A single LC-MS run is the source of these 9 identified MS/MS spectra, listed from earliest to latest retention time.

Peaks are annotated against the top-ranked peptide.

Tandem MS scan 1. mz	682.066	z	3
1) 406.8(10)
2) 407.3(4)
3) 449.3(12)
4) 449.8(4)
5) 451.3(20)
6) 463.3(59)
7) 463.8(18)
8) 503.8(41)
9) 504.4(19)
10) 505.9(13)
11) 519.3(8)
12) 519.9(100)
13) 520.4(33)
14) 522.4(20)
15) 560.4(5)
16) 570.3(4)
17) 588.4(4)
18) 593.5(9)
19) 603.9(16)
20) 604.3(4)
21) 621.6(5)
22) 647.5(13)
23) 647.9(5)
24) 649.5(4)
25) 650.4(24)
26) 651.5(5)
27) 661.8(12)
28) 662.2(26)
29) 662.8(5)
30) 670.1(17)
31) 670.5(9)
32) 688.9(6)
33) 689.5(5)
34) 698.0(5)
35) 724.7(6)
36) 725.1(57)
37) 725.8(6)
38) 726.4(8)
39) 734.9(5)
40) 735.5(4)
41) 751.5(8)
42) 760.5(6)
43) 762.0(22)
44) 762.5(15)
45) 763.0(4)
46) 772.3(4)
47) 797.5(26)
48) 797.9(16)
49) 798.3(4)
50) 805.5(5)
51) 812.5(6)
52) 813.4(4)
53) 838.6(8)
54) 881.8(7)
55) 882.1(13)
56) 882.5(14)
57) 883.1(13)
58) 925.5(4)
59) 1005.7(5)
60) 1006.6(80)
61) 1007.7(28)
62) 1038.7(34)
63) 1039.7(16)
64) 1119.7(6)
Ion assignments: 451.3 y1 +K[+304.2071] | 522.4 y2 +A | 593.5 y3 +A | 650.4 y4 +G | 751.5 y5 +T | 838.6 y6 +S | 1006.6 y8 +PA | 503.8 y8^2 | 1119.7 y9 +I | 560.4 y9^2 | 570.3 b3 +[+304.2071]-GAH | 812.5 b5 +QN | 406.8 b5^2 | 925.5 b6 +I | 463.3 b6^2 | 1038.7 b7 +I | 519.9 b7^2 | 603.9 b9^2 +PA | 647.5 b10^2 +S | 698.0 b11^2 +T | 726.4 b12^2 +G | 762.0 b13^2 +A | 797.5 b14^2 or y13-18^2 | 651.5 y4 iso1 | 1007.7 y8 iso1 | 1039.7 b7 iso1
Putative peptide: [+304.2071]-GAHQNIIPASTGAAK[+304.2071]
How sure: 99%
Neutral mass: 2043.176 Da; Residues the ladder does not order: G1-H3, Q4-N5, P8-A9

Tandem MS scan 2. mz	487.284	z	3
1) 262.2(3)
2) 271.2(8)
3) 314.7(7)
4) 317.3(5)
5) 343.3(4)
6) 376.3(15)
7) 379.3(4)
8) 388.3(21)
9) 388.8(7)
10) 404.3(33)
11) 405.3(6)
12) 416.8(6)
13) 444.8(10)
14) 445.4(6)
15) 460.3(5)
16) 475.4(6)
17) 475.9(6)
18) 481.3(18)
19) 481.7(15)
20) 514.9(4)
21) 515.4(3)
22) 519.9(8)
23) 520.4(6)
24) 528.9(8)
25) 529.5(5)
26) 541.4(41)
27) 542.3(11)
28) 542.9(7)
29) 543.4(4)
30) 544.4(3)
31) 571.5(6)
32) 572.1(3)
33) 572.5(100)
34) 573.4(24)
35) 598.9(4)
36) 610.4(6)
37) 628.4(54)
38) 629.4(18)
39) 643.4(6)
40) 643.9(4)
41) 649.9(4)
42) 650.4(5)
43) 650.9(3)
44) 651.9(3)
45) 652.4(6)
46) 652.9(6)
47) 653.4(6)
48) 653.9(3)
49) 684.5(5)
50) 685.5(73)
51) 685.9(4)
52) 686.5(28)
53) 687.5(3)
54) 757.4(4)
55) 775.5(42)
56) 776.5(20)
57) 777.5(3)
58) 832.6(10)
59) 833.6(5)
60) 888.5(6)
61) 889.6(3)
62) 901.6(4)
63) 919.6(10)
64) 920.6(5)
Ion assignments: 317.3 y3 +AAR | 404.3 y4 +S | 541.4 y5 +H | 271.2 y5^2 | 628.4 y6 +S | 314.7 y6^2 | 775.5 y7 +F | 388.3 y7^2 | 888.5 y8 +I | 444.8 y8^2 | 542.9 y10^2 +PV | 376.3 b1 +[+304.2071]-A | 685.5 b4 +PVI | 832.6 b5 +F | 416.8 b5^2 | 919.6 b6 +S | 460.3 b6^2 | 528.9 b7^2 +H | 643.4 b10^2 +SAA | 901.6 b6-18 | 572.5 b3 or b8^2 | 481.3 precursor-18^3 | 405.3 y4 iso1 | 542.3 y5 iso1 | 629.4 y6 iso1 | 776.5 y7 iso1 | 833.6 b5 iso1 | 889.6 y8 iso1 | 920.6 b6 iso1
Putative peptide: [+304.2071]-APVIFSHSAAR
How sure: 99%
Neutral mass: 1458.830 Da; Residues the ladder does not order: P2-V3

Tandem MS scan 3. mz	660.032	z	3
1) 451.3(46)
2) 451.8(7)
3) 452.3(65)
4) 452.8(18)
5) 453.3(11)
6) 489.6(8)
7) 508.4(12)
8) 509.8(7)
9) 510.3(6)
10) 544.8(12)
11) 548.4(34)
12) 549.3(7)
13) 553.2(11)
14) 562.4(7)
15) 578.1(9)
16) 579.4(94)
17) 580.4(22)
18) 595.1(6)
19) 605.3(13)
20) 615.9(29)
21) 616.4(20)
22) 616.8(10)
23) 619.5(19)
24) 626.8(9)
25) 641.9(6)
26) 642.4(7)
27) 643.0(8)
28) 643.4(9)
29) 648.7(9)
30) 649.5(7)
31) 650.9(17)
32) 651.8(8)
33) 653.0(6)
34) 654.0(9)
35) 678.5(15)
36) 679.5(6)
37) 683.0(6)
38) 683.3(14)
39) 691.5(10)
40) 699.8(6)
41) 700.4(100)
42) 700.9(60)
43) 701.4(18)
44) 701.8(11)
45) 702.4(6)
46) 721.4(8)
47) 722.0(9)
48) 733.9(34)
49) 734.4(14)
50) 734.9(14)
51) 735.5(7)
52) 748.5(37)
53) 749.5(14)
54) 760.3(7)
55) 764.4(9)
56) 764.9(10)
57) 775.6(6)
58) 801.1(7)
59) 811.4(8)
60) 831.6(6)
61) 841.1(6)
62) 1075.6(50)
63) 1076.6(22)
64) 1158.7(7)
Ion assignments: 451.3 y1 +K[+304.2071] | 579.4 y2 +Q | 678.5 y3 +V | 452.3 y5^2 +PQ | 509.8 y6^2 +D | 615.9 y8^2 +PD | 548.4 b2 +[+304.2071]-QD | 748.5 b4 +LS | 1075.6 b7 +PDD | 700.4 b10^2 +PQV | 562.4 y2-17 | 643.4 b3-18 | 641.9 b9-18^2 | 691.5 b10-18^2 | 764.4 b11^2 or y11-18^2 | 549.3 b2 iso1 | 580.4 y2 iso1 | 679.5 y3 iso1 | 749.5 b4 iso1 | 1076.6 b7 iso1
Putative peptide: [+304.2071]-QDLSPDDPQVQK[+304.2071]
How sure: 99%
Neutral mass: 1977.074 Da; Residues the ladder does not order: Q1-D2, L3-S4, P5-D6, P8-Q9

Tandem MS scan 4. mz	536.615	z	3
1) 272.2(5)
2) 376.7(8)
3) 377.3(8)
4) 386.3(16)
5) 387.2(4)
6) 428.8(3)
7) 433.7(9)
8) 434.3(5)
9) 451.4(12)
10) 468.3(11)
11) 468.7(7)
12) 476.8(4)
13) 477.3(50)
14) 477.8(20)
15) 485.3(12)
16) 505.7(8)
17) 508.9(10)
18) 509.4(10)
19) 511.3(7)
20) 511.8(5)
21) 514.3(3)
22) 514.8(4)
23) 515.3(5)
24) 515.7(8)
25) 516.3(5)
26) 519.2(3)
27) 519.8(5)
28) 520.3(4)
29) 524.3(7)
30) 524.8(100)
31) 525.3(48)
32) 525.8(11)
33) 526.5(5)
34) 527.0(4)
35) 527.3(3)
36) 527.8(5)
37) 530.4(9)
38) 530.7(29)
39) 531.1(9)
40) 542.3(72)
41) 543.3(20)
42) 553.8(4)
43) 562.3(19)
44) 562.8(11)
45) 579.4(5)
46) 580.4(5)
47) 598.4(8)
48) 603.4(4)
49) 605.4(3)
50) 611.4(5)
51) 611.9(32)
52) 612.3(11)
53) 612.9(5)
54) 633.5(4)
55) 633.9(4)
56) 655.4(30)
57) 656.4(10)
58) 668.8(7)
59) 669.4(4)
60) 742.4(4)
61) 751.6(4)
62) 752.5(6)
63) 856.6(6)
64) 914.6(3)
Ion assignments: 272.2 y2 +PR | 386.3 y3 +N | 485.3 y4 +V | 542.3 y5 +G | 655.4 y6 +L | 742.4 y7 +S | 856.6 y8 +N | 428.8 y8^2 | 605.4 b2 +[+304.2071]-NW | 752.5 b3 +M[+15.9949] | 433.7 b4^2 +N | 477.3 b5^2 +S | 562.3 b7^2 +LG | 611.9 b8^2 +V | 524.8 b6-18^2 | 468.3 y4-17 or b5-18^2 | 530.7 precursor-18^3 | 387.2 y3 iso1 | 543.3 y5 iso1 | 656.4 y6 iso1
Putative peptide: [+304.2071]-NWM[+15.9949]NSLGVNPR
How sure: 99%
Neutral mass: 1606.823 Da; Residues the ladder does not order: N1-W2, P10-R11

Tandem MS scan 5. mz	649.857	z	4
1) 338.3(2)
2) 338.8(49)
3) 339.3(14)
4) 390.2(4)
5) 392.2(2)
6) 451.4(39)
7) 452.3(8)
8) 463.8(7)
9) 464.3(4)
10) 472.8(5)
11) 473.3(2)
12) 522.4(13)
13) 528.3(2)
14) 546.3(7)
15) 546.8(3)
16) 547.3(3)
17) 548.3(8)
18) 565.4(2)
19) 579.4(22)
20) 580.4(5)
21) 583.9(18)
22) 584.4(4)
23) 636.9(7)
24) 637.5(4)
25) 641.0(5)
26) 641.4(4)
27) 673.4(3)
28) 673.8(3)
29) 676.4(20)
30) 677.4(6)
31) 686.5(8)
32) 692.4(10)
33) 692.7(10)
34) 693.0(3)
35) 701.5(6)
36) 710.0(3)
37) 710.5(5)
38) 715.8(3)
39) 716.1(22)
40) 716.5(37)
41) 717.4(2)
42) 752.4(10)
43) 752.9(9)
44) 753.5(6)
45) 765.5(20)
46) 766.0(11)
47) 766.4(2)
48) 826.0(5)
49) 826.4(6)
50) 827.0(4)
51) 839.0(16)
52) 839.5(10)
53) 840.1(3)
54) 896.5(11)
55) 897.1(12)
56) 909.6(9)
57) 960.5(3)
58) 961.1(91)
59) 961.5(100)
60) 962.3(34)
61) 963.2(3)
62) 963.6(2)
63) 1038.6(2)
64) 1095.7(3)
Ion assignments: 451.4 y1 +K[+304.2071] | 522.4 y2 +A | 579.4 y3 +G | 676.4 y4 +P | 338.8 y4^2 | 565.4 b2 +[+304.2071]-YP | 636.9 b9^2 | 701.5 b10^2 +E | 839.0 b13^2 +GAF | 896.5 b14^2 +D | 961.1 b15^2 +E | 692.4 b10-18^2 | 765.5 b4 or b12^2 | 452.3 y1 iso1 | 677.4 y4 iso1
Putative peptide: [+304.2071]-YPSLSIHGIEGAFDEPGAK[+304.2071]
How sure: 98%
Neutral mass: 2595.399 Da; Residues the ladder does not order: Y1-P2, S3-I9, G11-F13

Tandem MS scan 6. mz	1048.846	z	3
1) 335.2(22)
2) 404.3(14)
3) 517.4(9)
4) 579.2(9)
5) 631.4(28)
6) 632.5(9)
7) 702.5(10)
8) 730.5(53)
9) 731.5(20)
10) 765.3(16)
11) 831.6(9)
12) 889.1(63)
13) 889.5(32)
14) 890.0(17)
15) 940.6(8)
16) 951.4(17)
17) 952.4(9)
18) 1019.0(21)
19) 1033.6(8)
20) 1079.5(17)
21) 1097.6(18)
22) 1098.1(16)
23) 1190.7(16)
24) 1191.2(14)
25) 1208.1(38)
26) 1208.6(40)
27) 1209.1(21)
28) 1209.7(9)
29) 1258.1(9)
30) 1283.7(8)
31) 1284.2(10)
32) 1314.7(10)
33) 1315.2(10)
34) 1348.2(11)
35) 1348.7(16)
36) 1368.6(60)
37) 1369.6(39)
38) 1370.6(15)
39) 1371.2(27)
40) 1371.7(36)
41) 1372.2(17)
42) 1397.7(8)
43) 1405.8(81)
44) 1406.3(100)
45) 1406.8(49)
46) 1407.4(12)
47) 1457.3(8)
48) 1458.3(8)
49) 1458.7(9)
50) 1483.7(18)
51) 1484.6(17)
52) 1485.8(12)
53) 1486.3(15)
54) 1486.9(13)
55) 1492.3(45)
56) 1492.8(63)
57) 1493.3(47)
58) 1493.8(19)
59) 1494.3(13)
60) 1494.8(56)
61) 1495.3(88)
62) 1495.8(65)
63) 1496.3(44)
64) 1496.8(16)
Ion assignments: 335.2 y2 +C[+57.0215]R | 579.2 y4 +ED | 765.3 y5 +W | 951.4 y6 +W | 1079.5 y7 +Q | 1368.6 y9 +C[+57.0215]E | 1483.7 y10 +D | 1208.1 y15^2 | 1314.7 y17^2 +NV | 1371.2 y18^2 +L | 404.3 b1 +[+304.2071]-V | 517.4 b2 +L | 631.4 b3 +N | 730.5 b4 +V | 940.6 b6 +PL | 831.6 b9^2 +C[+57.0215]K[+304.2071]E | 889.1 b10^2 +D | 1033.6 b12^2 +C[+57.0215]E | 1097.6 b13^2 +Q | 1190.7 b14^2 +W | 1283.7 b15^2 +W | 1348.2 b16^2 +E | 1405.8 b17^2 +D | 702.5 a4 | 632.5 b3 iso1 | 731.5 b4 iso1 | 952.4 y6 iso1 | 1369.6 y9 iso1 | 1484.6 y10 iso1
Putative peptide: [+304.2071]-VLNVPLC[+57.0215]K[+304.2071]EDC[+57.0215]EQWWEDC[+57.0215]R
How sure: 99%
Source protein: Folate receptor alpha (FOLR1, F7BP60); Organism: Macaca mulatta; Neutral mass: 3143.516 Da; Residues the ladder does not order: P5-L6, C7-E9, C11-E12, C18-R19

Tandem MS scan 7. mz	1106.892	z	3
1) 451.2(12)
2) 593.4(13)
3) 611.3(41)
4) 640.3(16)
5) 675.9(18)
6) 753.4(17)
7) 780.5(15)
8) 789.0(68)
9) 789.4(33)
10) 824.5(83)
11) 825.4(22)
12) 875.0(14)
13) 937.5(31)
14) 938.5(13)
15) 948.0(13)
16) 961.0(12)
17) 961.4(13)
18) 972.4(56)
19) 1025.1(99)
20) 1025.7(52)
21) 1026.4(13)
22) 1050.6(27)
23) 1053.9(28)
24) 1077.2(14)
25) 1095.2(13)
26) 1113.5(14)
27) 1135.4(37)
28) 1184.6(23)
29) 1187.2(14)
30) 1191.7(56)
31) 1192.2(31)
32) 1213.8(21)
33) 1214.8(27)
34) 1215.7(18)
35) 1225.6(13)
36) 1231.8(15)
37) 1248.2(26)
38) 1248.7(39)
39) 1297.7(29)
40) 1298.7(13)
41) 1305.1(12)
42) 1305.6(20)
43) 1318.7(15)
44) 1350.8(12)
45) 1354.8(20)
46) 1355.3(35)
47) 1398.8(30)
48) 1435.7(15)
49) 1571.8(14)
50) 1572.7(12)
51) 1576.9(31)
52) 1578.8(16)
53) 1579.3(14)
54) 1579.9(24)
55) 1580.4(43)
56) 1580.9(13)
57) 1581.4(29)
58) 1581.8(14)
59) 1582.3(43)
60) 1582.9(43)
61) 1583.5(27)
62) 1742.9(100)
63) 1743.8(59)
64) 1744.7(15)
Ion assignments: 451.2 y1 +K[+304.2071] | 611.3 y2 +C[+57.0215] | 824.5 y4 +NV | 937.5 y5 +I | 1050.6 y6 +L | 1213.8 y7 +Y | 1350.8 y8 +H | 675.9 y8^2 | 1576.9 y10 +PE | 789.0 y10^2 | 875.0 y12^2 +GD | 961.4 y14^2 +AT | 1113.5 b6 | 1184.6 b7 +A | 1297.7 b8 +I | 1398.8 b9 +T | 1742.9 b13 | 1053.9 b16^2 +PEH | 1135.4 b17^2 +Y | 1191.7 b18^2 +L | 1248.2 b19^2 +I | 1305.6 b20^2 +N | 1354.8 b21^2 +V | 593.4 y2-18 | 780.5 b4-18 | 825.4 y4 iso1 | 938.5 y5 iso1 | 1298.7 b8 iso1 | 1743.8 b13 iso1
Putative peptide: [+304.2071]-YSENWEAITATGDPEHYLINVC[+57.0215]K[+304.2071]
How sure: 99%
Neutral mass: 3317.654 Da; Residues the ladder does not order: Y1-E6, A10-T11, G12-D13, P14-E15

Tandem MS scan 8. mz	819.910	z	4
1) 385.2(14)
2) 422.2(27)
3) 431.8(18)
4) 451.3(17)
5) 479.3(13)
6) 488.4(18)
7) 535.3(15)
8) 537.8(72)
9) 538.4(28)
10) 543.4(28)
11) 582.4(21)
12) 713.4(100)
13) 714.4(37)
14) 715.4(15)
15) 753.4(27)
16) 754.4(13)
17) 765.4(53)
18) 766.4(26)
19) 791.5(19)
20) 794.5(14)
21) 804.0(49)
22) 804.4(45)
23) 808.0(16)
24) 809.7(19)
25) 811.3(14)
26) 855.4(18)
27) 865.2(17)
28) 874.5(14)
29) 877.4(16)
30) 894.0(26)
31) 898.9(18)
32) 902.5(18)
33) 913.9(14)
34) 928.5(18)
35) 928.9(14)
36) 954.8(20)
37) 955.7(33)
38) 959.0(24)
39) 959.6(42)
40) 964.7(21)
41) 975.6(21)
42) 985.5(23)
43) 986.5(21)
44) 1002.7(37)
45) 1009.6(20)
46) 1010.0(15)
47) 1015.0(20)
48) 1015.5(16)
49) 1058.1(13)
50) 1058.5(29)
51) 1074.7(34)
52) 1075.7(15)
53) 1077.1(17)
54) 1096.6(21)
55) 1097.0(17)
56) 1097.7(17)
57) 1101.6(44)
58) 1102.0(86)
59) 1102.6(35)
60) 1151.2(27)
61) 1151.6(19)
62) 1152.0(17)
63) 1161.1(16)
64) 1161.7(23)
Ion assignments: 451.3 y1 +K[+304.2071] | 582.4 y2 +M | 928.9 y12^2 | 1015.0 y14^2 +GD | 1096.6 y15^2 +Y | 1161.1 y16^2 +E | 535.3 b2 +[+304.2071]-MV | 422.2 b5^2 +HNG | 543.4 b7^2 +IE
Putative peptide: [+304.2071]-MVHNGIEYGDM[+15.9949]QLIC[+57.0215]EAYHLMK[+304.2071]
How sure: 90%
Neutral mass: 3275.611 Da; Residues the ladder does not order: M1-V2, H3-G5, G9-D10, M11-L20

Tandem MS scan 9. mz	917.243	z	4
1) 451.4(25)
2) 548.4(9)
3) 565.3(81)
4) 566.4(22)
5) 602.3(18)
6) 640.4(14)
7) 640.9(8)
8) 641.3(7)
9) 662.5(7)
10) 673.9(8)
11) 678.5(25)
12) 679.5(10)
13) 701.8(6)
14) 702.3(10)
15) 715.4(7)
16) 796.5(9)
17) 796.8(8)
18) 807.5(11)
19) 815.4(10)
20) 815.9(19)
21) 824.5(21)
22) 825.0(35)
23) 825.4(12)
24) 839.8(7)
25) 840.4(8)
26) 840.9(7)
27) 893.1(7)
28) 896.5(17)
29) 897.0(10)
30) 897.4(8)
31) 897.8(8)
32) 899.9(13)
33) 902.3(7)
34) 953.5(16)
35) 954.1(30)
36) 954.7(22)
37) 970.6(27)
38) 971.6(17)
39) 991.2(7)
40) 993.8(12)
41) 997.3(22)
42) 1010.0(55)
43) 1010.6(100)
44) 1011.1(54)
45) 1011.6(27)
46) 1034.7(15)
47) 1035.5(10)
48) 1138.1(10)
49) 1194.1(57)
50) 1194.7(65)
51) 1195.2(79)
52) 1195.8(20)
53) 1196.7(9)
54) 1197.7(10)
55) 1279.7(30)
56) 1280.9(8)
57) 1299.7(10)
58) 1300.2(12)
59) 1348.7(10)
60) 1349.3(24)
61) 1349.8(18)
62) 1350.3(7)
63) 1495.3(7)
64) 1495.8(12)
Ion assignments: 451.4 y1 +K[+304.2071] | 565.3 y2 +N | 678.5 y3 +L | 807.5 y4 +E | 970.6 y5 +Y | 1279.7 y8 +PIV | 640.4 y8^2 | 825.0 y12^2 | 702.3 b10^2 | 839.8 b12^2 +M[+15.9949]E | 896.5 b13^2 +L | 1010.0 b15^2 +NL | 1194.1 b19^2 | 1348.7 b22^2 +PIV | 953.5 b14^2 or y5-17 | 566.4 y2 iso1 | 679.5 y3 iso1 | 971.6 y5 iso1 | 1280.9 y8 iso1
Putative peptide: [+304.2071]-HLEGM[+15.9949]SDQAIM[+15.9949]ELNLPTGIPIVYELNK[+304.2071]
How sure: 90%
Source protein: Phosphoglycerate mutase (PGAM2, G7MLE5); Organism: Macaca mulatta; Neutral mass: 3664.943 Da; Residues the ladder does not order: H1-I10, M11-E12, N14-L15, P16-I19, P20-V22

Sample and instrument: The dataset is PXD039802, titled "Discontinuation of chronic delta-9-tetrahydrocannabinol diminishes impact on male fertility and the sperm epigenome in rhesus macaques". Species sampled: Macaca mulatta. Experimental condition: run type: fraction series; material: seminal fluid; mixed conditions: pre-THC, moderate THC, heavy THC and post-discontinuation samples plus pooled reference. The proteins were cleaved with trypsin. The instrument used was Orbitrap Fusion. Low-resolution MS/MS; allow 0.5 m/z on fragment masses.